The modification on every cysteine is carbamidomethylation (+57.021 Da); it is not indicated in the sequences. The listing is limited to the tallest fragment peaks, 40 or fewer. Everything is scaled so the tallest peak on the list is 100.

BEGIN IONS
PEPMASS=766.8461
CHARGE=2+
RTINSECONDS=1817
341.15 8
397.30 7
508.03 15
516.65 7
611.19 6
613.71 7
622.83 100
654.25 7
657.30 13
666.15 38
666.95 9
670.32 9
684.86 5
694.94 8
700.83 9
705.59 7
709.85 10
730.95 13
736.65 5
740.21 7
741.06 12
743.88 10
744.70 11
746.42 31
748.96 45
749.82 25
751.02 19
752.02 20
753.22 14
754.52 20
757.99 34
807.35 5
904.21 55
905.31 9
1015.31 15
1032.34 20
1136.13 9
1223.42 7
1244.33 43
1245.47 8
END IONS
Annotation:
y8++: 516.65
b6-H2O: 611.19
y10-H2O++: 613.71
y10++: 622.83
y11-H2O++: 657.30
y11++: 666.15
y5: 670.32
y12-H2O++: 700.83
y12++: 709.85
precursor-H2O++: 757.99
y6: 807.35
y7: 904.21
y7 M+1: 905.31
y8-NH3: 1015.31
y8: 1032.34
b10: 1136.13
b11: 1223.42
y10: 1244.33
y10 M+1: 1245.47
Sequence: NSSPDQPHCLSYK - confident
Modifications: only the fixed ones; Elemental formula: C64H97N19O23S; Mass error: +3.3 ppm; Bond coverage: 9 of 12; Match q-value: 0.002; Order not fixed by the main ion series: P4-D5, C9-L10, Y12-K13

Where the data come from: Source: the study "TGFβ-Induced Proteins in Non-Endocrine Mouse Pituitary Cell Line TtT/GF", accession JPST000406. The sample was taken from Mus musculus. Recorded for this sample: strain: TtT/GF; material: cultured cells; silac mix: vehicle (light) and SB431542 TGFβ receptor I inhibitor (heavy); fraction: fraction 13. Protein cleavage by trypsin. Mass spectrometer used: LTQ Orbitrap. Fragment m/z values are accurate only to about 0.5.